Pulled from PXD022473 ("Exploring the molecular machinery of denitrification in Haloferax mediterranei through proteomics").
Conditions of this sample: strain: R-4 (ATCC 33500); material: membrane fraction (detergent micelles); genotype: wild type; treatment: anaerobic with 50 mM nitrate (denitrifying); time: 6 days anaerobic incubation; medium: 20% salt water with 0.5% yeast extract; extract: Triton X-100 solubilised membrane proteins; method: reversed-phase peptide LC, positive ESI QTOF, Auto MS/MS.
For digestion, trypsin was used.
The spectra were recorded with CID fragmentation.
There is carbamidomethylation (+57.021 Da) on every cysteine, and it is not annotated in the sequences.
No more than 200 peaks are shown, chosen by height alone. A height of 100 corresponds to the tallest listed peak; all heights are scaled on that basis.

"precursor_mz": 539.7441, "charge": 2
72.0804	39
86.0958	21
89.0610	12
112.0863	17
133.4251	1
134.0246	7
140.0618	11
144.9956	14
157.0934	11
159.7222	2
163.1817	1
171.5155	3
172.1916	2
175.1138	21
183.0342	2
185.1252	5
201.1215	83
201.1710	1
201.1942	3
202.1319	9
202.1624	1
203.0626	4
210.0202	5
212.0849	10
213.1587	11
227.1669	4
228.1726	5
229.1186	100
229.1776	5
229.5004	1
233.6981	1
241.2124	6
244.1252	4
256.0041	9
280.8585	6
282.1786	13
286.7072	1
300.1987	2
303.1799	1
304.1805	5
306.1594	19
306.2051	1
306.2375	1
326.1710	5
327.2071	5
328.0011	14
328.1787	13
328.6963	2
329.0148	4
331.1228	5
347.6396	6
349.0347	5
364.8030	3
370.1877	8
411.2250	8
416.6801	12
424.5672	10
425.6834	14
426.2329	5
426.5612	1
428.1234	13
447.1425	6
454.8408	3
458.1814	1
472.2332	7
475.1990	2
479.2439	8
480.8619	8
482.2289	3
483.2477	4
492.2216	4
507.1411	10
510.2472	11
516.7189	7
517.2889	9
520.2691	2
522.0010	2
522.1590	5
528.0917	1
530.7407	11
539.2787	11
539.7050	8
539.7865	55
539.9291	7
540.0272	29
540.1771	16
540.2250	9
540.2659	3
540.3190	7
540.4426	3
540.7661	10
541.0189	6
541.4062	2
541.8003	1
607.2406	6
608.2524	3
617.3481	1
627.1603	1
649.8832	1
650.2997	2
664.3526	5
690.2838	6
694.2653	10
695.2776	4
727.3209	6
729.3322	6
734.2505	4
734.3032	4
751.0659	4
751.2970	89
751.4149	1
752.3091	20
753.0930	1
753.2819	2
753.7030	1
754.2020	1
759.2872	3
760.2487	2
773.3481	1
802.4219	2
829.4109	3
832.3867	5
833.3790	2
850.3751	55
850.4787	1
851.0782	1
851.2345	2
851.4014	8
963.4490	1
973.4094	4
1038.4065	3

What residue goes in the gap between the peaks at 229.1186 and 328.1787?
Measured gap 99.0601 versus residue mass 99.0684: a match to valine (V).

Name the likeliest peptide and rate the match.
1. DLVGSDADMR: 99%

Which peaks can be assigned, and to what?
72.0804 → imm. V
86.0958 → imm. L/I
112.0863 → imm. R-NH3
201.1215 → a2
203.0626 → int(SD)
213.1587 → int(LV)
229.1186 → b2
244.1252 → int(VGS)
306.1594 → y2
328.1787 → b3
331.1228 → int(GSDA)
347.6396 → y6²⁺
416.6801 → y8-H2O²⁺
425.6834 → y8²⁺
472.2332 → b5
475.1990 → y4-NH3
482.2289 → y9²⁺
492.2216 → y4
530.7407 → precursor-H2O²⁺
607.2406 → y5
694.2653 → y6
751.2970 → y7
850.3751 → y8
963.4490 → y9

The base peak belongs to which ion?
mz=229.1186; ion=b2; description=the first 2 residues (DL), charge 1+

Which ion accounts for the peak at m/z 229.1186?
That peak, m/z 229.1186, is b2: the first 2 residues (DL), charge 1+.

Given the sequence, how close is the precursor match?
Theory gives m/z 539.7453; the error is then -2.2 ppm.

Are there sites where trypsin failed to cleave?
None were missed.